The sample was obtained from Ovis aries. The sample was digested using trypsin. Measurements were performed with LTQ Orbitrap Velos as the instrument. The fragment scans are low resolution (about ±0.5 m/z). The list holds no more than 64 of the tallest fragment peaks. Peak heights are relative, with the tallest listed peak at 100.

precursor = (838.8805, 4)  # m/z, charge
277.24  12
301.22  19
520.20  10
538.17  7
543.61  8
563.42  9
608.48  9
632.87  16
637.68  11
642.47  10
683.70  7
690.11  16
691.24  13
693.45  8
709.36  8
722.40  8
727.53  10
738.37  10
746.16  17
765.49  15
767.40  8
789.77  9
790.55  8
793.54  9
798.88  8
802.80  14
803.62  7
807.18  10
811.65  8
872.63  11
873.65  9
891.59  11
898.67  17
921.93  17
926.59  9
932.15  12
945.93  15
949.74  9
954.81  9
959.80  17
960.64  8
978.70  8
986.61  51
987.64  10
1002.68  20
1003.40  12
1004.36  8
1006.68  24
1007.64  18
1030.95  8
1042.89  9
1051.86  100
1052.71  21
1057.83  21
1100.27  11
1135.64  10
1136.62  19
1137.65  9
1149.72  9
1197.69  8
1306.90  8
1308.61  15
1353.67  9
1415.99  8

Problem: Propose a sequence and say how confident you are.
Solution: TVM(ox)ENFVAFVDKC(cam)C(cam)AADDKEGC(cam)FVLEGPK
Confidence: 99%
Lower-ranked matches: none close

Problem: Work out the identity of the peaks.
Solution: 301.22 y3 | 642.47 y6 | 738.37 b6 | 872.63 y23^3+ | 898.67 y16^2+ | 978.70 y17^2+ | 1002.68 y26^3+ | 1006.68 y9 | 1007.64 y9 iso1 | 1042.89 y18^2+ | 1051.86 y27^3+ | 1100.27 y19^2+ | 1135.64 y10 | 1136.62 b10-H2O | 1137.65 b10-H2O iso1 | 1149.72 y20^2+

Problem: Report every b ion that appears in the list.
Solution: b6.

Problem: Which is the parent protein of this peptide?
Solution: Albumin (ALB, P14639), residues 569 to 597; it is shared, with other genes numbering 1.

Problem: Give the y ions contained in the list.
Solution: y3, y6, y9, y10, y16, y17, y18, y19, y20, y23, y26 and y27.